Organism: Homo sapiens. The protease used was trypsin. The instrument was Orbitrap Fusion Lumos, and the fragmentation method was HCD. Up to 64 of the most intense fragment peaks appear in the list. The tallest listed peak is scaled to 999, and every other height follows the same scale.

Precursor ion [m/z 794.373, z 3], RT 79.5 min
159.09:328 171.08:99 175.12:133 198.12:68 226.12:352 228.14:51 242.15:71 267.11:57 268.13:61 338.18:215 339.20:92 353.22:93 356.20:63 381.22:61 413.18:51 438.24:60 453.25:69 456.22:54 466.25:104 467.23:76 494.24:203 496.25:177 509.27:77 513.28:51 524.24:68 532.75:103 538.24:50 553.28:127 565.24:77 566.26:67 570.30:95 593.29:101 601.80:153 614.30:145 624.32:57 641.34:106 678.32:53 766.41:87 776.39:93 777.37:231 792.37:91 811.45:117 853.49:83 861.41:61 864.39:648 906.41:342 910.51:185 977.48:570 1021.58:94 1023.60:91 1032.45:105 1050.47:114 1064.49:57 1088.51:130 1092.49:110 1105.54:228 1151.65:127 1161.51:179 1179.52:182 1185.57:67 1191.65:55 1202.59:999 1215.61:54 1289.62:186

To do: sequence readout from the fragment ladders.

Precursor m/z = 794.373, charge = 3+, neutral mass = 2380.097 Da.

Take water plus a proton (19.018) as the start and read the y series from the C-terminus:
y1 175.12: +156.10 = R
y2 338.18: +163.06 = Y
y3 467.23: +129.05 = E
y4 614.30: +147.07 = F
y5 777.37: +163.07 = Y
y6 864.39: +87.02 = S
y7 977.48: +113.09 = L/I
y8 1105.54: +128.06 = Q
y9 1202.59: +97.05 = P
y10 1289.62: +87.03 = S
Spacing between the final y ion and MH+: 1091.48 = a gap, left open

Start at 1.007 (a proton) and follow the b series from the N-terminus:
b2 228.14: +227.13 = a gap that could be A + R, or L/I + N, or Q + V
b4 494.24: +266.10 = a gap that could be E + H
b6 678.32: +184.08 = a gap that could be P + S
b7 792.37: +114.05 = N
b8 906.41: +114.04 = N
b9 1092.49: +186.08 = W
b10 1179.52: +87.03 = S

These steps get as far as [227.13][266.10][184.08]NNWSPQLSYFEYR, leaving the gaps open. L = Leu or Ile.

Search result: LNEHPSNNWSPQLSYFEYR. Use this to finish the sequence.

LN weighs 227.127, for the gap of 227.13.
EH weighs 266.102, for the gap of 266.10.
PS weighs 184.085, for the gap of 184.08.
Total: 2380.087 Da calculated, 2380.097 Da from the precursor.

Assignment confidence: near certain, 99%
Assigned peaks:
* 159.09 = imm W
* 175.12 = y1
* 198.12 = PQ-28 internal
* 226.12 = PQ internal
* 228.14 = b2
* 242.15 = QL internal
* 267.11 = EH internal
* 338.18 = y2
* 339.20 = PQL internal
* 413.18 = PSNN internal
* 466.25 = a4
* 467.23 = y3
* 494.24 = b4
* 553.28 = y8(2+)
* 593.29 = y9-17(2+)
* 601.80 = y9(2+)
* 614.30 = y4
* 678.32 = b6
* 777.37 = y5
* 792.37 = b7
* 864.39 = y6
* 906.41 = b8
* 977.48 = y7
* 1064.49 = a9
* 1088.51 = y8-17
* 1092.49 = b9
* 1105.54 = y8
* 1161.51 = b10-18
* 1179.52 = b10
* 1185.57 = y9-17
* 1202.59 = y9
* 1289.62 = y10